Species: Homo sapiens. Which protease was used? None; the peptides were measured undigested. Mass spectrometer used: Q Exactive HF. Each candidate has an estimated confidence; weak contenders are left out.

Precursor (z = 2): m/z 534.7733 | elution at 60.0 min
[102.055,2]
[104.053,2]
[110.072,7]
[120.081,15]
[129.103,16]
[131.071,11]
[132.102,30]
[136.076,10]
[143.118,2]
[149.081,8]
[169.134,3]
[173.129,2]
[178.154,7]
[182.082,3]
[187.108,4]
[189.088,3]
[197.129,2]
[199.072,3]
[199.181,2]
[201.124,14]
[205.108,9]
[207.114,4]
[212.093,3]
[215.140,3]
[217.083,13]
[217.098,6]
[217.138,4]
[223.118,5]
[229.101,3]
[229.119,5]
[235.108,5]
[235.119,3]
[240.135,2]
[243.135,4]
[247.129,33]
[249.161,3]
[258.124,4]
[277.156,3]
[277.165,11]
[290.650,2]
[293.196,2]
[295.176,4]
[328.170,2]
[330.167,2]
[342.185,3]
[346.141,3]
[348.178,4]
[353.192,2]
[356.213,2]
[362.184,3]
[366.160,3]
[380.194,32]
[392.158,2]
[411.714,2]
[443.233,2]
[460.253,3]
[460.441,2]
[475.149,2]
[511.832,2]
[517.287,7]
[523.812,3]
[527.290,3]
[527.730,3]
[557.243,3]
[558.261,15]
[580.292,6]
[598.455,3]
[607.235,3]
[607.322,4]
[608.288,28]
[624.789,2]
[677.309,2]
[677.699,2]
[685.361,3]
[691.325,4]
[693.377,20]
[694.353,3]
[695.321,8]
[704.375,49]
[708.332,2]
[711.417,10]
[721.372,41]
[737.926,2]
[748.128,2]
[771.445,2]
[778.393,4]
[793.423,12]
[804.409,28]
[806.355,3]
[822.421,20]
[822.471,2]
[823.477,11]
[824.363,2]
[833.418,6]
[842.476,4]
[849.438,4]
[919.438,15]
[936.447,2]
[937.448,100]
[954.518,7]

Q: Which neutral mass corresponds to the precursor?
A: Taking the proton mass 1.00728 off the m/z and then multiplying by 2 gives 1067.532 Da.

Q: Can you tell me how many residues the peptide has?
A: Number of residues: 9.

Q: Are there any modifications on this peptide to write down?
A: No, there is none to report.

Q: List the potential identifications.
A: LEHPMLTDI
ID confidence: 0.99
Runners-up: none

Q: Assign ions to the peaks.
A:
E immonium: 102.055
M immonium: 104.053
H immonium: 110.072
y(1): 132.102
internal TD-CO: 189.088
internal TD-H2O: 199.072
a(2): 215.140
internal TD: 217.083
internal PM: 229.101
y(2)-H2O: 229.119
internal HP: 235.119
b(2): 243.135
y(2): 247.129
y(3)-H2O: 330.167
internal PML: 342.185
y(3): 348.178
b(3)-H2O: 362.184
internal HPM: 366.160
b(3): 380.194
b(7)²⁺: 411.714
internal PMLT: 443.233
internal PMLTD: 558.261
a(5): 580.292
b(5): 608.288
a(6): 693.377
b(6): 721.372
b(7)-H2O: 804.409
b(7): 822.421
b(8)-H2O: 919.438
b(8): 937.448

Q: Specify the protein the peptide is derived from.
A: Muskelin (MKLN1, Q9UL63), residues 204 to 212.

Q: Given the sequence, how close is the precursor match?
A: The theoretical value, m/z 534.7733, yields a relative error of -0.1 ppm.

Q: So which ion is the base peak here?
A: That peak, m/z 937.448, is b(8): the first 8 residues (LEHPMLTD), charge 1+.